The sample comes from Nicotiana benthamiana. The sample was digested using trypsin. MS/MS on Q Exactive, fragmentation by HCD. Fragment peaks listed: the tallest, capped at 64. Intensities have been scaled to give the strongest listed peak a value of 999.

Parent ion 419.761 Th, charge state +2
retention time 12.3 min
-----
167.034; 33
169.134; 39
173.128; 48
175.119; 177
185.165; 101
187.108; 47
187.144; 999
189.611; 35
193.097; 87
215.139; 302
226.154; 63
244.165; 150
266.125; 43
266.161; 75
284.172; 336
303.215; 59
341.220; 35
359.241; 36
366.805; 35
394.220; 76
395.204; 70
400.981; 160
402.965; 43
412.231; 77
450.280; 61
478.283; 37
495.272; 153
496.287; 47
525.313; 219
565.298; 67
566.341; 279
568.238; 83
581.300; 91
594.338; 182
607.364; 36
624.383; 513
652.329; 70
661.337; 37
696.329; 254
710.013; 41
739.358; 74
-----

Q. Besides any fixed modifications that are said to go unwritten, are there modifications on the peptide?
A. The answer is no.

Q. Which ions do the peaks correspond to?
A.
- 284.172: y2+
- 412.231: y3+
- 525.313: y4+
- 624.383: y5+
- 215.139: b2+
- 266.161: y2-H2O+
- 394.220: y3-H2O+
- 395.204: y3-NH3+
- 187.144: a2+
- 266.125: QH internal
- 341.220: VIQ internal

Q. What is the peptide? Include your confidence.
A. TLVIQHK
Confidence: 95%

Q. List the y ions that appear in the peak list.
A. y2, y3, y4 and y5.

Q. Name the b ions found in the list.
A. b2.

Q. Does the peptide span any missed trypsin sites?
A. No site was missed.

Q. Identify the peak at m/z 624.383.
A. The peak at m/z 624.383 comes from y5+, that is, the last 5 residues (VIQHK), charge 1+.